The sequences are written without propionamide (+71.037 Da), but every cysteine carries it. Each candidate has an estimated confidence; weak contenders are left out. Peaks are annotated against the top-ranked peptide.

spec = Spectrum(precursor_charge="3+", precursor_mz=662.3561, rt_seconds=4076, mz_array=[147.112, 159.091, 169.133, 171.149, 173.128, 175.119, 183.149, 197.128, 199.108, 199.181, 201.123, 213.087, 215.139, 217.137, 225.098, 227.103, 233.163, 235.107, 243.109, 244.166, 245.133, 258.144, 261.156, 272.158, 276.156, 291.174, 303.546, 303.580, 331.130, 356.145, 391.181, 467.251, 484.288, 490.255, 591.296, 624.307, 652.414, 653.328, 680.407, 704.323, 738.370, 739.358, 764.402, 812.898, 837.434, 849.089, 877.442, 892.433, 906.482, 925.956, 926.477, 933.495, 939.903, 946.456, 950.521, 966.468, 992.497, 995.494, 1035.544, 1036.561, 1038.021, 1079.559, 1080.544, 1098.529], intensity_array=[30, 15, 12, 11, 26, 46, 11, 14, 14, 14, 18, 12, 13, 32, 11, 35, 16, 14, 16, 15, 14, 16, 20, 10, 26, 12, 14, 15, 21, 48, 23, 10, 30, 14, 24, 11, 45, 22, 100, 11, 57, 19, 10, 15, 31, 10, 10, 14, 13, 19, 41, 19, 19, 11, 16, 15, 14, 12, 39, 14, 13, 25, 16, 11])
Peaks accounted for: y1 +K 147.112; y2 +E 276.156; y3 +D 391.181; y4 +V 490.255; y5 +T 591.296; y6 +F 738.370; y7 +V 837.434; y8 +L 950.521; y9 +E 1079.559; y11++ +PE 653.328; b4 484.288; b5++ +P 291.174; b6 +V 680.407; b9 +PEE 1035.544; y2-H2O 258.144; y8-NH3 933.495; y8-NH3++ 467.251; a6 652.414; internal-PEE 356.145
Candidates, best first:
1. VRDIPVPEELVFTVDEK (near certain)
Modified residues: none
Theoretical neutral mass: 1984.0517 Da
Mass error: -2.6 ppm
Share of listed intensity explained: 44%
Bonds covered: 12 of 16
Protein: Peroxisomal carnitine O-octanoyltransferase (CROT, O19094)
Protein positions: 359-375
Precursor neutral mass: 1984.046 Da
Order taken from the database: V1-I4, P7-E8

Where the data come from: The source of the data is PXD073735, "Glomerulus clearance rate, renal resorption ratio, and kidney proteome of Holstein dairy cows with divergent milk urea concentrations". The sample derives from Bos taurus. Sample details: strain: German Holstein; material: kidney cortex and medulla; medium: total mixed ration, 15% crude protein. Protein cleavage by trypsin. Run on Q Exactive HF.